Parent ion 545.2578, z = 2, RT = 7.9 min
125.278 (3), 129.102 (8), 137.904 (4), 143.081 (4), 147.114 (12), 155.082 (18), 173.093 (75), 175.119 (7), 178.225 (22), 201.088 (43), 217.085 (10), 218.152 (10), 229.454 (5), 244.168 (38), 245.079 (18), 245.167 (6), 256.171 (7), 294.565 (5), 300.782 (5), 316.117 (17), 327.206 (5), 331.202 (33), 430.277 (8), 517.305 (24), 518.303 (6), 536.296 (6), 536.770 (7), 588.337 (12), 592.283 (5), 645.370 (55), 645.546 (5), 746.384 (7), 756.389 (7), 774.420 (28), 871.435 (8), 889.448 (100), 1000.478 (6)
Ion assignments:
y1	147.11
y2	244.17
y3	331.20
y4	430.28
y5	517.31
y6	588.34
y7	645.37
y9	889.45
b2	201.09
b3	316.12
y1-H2O	129.10
y8-H2O	756.39
y9-H2O	871.44
y10-H2O	1000.48
a2	173.09
int. ED-CO	217.09
int. ED	245.08
Top candidate: AEDEGASVSPK (confidence 0.99)
Modified residues: none | Elemental formula: C44H72N12O20 | Calculated monoisotopic mass: 1088.4986 Da | Precursor error: +2.3 ppm | Intensity explained: 74% | Backbone bonds with an ion: 9 of 10 | From protein: Uncharacterized protein (I4F81_009017, A0ACC3C979) | Position in protein: 278-288 | Observed mass: 1088.501 Da

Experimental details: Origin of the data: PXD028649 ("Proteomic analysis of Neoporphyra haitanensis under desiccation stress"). Organism of origin: Pyropia haitanensis. Sample conditions: material: thalli; treatment: hydrated (control). Enzymatic digestion was performed using trypsin. Tandem mass spectra were obtained on Orbitrap Fusion Lumos by means of HCD fragmentation.